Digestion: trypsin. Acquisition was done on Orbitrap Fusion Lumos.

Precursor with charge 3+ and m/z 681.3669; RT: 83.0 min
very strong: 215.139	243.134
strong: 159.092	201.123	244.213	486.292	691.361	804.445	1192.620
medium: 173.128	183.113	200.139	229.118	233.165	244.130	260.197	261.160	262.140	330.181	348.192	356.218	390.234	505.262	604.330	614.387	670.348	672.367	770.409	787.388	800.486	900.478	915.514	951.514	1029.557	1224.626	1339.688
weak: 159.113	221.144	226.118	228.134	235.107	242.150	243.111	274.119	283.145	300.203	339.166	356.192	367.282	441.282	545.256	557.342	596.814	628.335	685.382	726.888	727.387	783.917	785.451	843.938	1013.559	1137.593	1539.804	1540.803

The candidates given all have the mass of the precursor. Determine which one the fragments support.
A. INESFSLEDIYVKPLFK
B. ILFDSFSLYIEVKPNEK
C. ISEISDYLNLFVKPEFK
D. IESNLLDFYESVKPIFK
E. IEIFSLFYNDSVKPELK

Answer: E

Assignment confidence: 0.99
Explained peaks: b2 (243.134), a2 (215.139), y4 (486.292), y10 (1192.620), internal IFS-H2O (330.181), y9 (1029.557), internal IFS (348.192), y11 (1339.688), y2 (260.197), y15^2 (900.478), y11^2 (670.348), y5 (614.387), y7 (800.486), y8 (915.514), b3 (356.218), y13^2 (770.409), y10^2 (596.814), y14^2 (843.938), y13+i (1540.803), y13 (1539.804), y12^2+i (727.387), y12^2 (726.888)